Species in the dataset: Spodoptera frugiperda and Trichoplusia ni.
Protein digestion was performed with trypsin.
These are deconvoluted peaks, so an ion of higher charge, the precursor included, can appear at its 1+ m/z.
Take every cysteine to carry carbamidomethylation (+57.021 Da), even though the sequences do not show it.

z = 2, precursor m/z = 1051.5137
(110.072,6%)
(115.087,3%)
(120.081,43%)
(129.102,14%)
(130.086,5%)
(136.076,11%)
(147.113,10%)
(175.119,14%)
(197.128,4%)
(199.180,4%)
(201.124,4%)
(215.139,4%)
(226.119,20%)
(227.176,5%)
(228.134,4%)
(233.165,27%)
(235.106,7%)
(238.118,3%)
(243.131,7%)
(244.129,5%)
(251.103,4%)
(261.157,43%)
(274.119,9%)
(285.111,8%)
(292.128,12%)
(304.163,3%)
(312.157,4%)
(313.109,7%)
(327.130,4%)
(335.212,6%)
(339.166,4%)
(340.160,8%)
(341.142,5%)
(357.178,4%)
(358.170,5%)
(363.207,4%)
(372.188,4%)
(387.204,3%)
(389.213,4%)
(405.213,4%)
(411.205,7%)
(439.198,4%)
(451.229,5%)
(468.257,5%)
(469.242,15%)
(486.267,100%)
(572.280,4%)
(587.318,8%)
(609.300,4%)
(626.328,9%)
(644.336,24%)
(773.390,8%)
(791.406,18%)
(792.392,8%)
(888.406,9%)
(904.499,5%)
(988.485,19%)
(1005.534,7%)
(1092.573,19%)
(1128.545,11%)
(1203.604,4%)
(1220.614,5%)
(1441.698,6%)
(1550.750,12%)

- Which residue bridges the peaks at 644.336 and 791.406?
  The two peaks differ by 147.070; this matches phenylalanine (F), residue mass 147.068.

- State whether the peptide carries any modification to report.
  No, nothing to report.

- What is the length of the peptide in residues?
  20 amino acid residues.

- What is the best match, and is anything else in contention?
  {"IFSGFGGSEQSTLFGTPQNK": "firm"}

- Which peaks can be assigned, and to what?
  120.081 imm F
129.102 y1-18
130.086 y1-17
147.113 y1
197.128 int. TL-18
215.139 int. TL
226.119 int. PQ
233.165 a2
235.106 int. FS
244.129 y2-17
261.157 b2
274.119 int. FSG-18
292.128 int. FSG
340.160 int. PQN
372.188 y3-17
387.204 b4-18
389.213 y3
405.213 b4
439.198 int. FSGF
468.257 y4-18
469.242 y4-17
486.267 y4
587.318 y5
609.300 b6
626.328 y6-18
644.336 y6
773.390 y7-18
791.406 y7
904.499 y8
1005.534 y9
1092.573 y10
1203.604 y11-17
1220.614 y11
1550.750 y15

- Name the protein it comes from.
  E3 SUMO-protein ligase RanBP2 (LOC118263103, A0A9R0EG43, Spodoptera frugiperda), residues 2314 to 2333; number of other genes with the same peptide: 1.